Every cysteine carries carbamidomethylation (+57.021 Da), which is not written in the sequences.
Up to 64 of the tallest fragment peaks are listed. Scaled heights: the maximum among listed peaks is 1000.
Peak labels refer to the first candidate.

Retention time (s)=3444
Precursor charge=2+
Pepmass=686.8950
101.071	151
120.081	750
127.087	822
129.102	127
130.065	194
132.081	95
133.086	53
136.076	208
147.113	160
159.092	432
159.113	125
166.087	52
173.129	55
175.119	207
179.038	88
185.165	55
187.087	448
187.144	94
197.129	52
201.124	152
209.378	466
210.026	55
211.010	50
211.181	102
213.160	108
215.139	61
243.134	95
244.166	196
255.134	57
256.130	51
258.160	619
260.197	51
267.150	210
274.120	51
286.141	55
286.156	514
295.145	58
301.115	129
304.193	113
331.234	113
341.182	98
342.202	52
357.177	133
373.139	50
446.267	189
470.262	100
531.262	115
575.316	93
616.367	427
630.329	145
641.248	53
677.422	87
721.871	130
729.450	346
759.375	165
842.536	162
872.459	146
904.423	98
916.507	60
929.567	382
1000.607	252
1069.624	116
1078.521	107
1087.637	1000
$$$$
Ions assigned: 129.102 y1-H2O, 147.113 y1, 159.092 immonium W, 173.129 internal SL-CO, 201.124 internal SL, 258.160 a2, 260.197 y2, 274.120 internal WS, 286.141 internal GID, 286.156 b2, 331.234 y3, 357.177 internal GIDA, 446.267 y4, 531.262 b5, 616.367 y6, 729.450 y7, 842.536 y8, 929.567 y9, 1000.607 y10, 1069.624 y11-H2O, 1087.637 y11
Peptide matches:
#1 VWSASLLGIDAIK: firm, 99%
Modifications: none
Calculated mass: 1371.7762 Da
Precursor error: -0.5 ppm
Share of listed intensity explained: 46%
From protein: Slr0904 protein (slr0904, Q55372)
Protein's organism: Synechocystis sp.

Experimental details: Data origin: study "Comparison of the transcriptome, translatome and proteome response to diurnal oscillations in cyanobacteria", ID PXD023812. The material is from Synechocystis sp. PCC 6803 substr. GT-I. Experimental condition: strain: PCC 6803 substrain GT-I; material: cells; medium: BG-11; setting: turbidostat photobioreactor, artificial day-night light regime, 7% CO2. Protease used: trypsin. Instrument used: Q Exactive HF. Fragmentation used: HCD.